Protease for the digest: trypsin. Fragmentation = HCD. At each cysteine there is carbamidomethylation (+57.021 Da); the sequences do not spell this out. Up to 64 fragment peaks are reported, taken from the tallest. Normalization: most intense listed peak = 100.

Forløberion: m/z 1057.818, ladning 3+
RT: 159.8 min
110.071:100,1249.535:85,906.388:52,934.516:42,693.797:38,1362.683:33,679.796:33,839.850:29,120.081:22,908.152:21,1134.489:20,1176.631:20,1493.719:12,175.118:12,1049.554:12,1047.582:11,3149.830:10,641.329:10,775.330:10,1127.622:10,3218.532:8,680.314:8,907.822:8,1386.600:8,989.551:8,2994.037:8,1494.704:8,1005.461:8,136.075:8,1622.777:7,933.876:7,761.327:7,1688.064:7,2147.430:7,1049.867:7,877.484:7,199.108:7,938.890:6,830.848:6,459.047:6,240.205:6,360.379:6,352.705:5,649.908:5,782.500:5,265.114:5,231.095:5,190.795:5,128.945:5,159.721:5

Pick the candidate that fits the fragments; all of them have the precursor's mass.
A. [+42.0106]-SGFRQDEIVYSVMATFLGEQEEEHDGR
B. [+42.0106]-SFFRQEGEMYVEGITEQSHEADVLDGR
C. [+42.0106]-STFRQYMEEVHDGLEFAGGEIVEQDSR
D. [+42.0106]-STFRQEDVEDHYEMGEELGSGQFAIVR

D. Series b and y, matched ions: 1 for A, 2 for B, 2 for C and 18 for D.

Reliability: 99%
Explained peaks: 110.071 -> imm. H, 120.081 -> imm. F, 136.075 -> imm. Y, 175.118 -> y1+, 231.095 -> b2+, 693.797 -> b11++, 775.330 -> b12++, 830.848 -> b13-H2O++, 839.850 -> b13++, 877.484 -> y8+, 906.388 -> b7+, 933.876 -> b15++, 934.516 -> y9+, 1005.461 -> b8+, 1047.582 -> y10+, 1134.489 -> b9+, 1176.631 -> y11+, 1249.535 -> b10+, 1362.683 -> y13+, 1386.600 -> b11+, 1493.719 -> y14+, 1622.777 -> y15+